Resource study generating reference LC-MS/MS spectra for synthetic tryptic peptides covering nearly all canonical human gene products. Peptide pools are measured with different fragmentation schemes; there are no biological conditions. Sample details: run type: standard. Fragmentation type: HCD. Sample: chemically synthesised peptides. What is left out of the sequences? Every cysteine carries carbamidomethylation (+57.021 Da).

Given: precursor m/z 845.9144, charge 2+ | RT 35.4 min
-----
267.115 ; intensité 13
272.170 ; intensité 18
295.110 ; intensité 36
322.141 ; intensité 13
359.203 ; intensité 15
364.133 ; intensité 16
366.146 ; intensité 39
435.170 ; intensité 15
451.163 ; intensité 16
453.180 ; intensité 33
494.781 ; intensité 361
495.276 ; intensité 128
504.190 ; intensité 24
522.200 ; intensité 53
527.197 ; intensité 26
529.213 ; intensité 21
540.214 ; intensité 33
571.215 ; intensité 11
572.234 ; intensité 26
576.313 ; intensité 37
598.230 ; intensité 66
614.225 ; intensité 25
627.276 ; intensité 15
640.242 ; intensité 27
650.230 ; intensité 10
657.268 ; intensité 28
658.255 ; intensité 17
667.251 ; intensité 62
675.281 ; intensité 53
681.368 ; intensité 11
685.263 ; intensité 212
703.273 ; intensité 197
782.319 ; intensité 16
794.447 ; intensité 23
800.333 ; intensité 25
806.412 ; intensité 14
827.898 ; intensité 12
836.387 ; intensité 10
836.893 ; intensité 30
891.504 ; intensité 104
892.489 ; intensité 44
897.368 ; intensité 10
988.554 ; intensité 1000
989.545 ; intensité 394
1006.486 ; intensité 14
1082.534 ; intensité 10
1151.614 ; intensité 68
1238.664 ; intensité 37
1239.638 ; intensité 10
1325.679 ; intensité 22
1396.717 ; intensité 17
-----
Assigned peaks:
- y2 +PR, 272.170
- y3 +S, 359.203
- y7, 794.447
- y8 +P, 891.504
- y9 +P, 988.554
- y9++, 494.781
- y10 +Y, 1151.614
- y10++, 576.313
- y11 +S, 1238.664
- y12 +S, 1325.679
- y13 +A, 1396.717
- b2 +MY, 295.110
- b3 +A, 366.146
- b4 +S, 453.180
- b5 +S, 540.214
- b6 +Y, 703.273
- b7 +P, 800.333
- b8 +P, 897.368
- b4-H2O, 435.170
- b5-H2O, 522.200
- b6-H2O, 685.263
- b7-H2O, 782.319
- a2, 267.115
- a6, 675.281
- int YAS, 322.141
Best match: MYASSYPPPPQLSPR [99%]
Modifications: none | Calculated mass: 1689.8185 Da | Error: -2.5 ppm | Matched intensity: 70% | Precursor neutral mass: 1689.814 Da | Order not fixed by the main ion series: M1-Y2, P9-L12, P14-R15